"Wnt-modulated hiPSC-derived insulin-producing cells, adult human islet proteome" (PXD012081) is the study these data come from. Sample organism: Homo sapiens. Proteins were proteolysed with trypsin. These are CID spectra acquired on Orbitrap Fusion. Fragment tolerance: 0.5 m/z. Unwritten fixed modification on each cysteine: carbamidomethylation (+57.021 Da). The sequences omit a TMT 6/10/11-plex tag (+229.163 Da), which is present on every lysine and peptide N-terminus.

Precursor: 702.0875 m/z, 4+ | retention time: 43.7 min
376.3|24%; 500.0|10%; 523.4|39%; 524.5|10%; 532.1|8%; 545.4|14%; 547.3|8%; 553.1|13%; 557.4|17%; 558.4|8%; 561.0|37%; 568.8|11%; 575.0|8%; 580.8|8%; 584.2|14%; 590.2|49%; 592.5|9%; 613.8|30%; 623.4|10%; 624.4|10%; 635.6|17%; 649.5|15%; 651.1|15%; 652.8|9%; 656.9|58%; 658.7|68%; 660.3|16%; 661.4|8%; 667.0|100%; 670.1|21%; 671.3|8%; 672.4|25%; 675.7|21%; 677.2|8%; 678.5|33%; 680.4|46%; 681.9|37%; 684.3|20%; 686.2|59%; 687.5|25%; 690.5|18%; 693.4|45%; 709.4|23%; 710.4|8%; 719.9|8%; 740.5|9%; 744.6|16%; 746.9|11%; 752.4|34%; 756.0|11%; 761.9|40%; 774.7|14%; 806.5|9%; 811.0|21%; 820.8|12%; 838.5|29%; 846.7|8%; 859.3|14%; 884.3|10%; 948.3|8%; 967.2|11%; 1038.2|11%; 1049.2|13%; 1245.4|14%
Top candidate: SQLESHSDQNM[+15.9949]HQAEEWFK
Reliability: 0.99
Chemical formula: C115[13C]8H183N31[15N]2O40S
Theoretical neutral mass: 2804.3230 Da
Precursor mass error: -0.7 ppm
Matched intensity: 33%
Bonds covered: 11 of 18
Source protein: Neurofilament medium polypeptide (NEFM, P07197)
Residues: 275-293
Species: Homo sapiens
Order taken from the database: Q2-E4, S5-S7, Q9-N10, M11-Q13
Peak assignments: b15^3+ (656.9); b13^3+ (590.2); b17^3+ (761.9); y2 (523.4); b10^2+ (678.5); b14^3+ (613.8); y4 (838.5); b4 (687.5); y1 (376.3); y3 (709.4); b8^2+ (557.4); y18^2+ (1245.4); b16^2+ (1049.2); b13^2+ (884.3); y2 iso1 (524.5); b7^2+ (500.0); y3 iso1 (710.4); y7-18^2+ (575.0)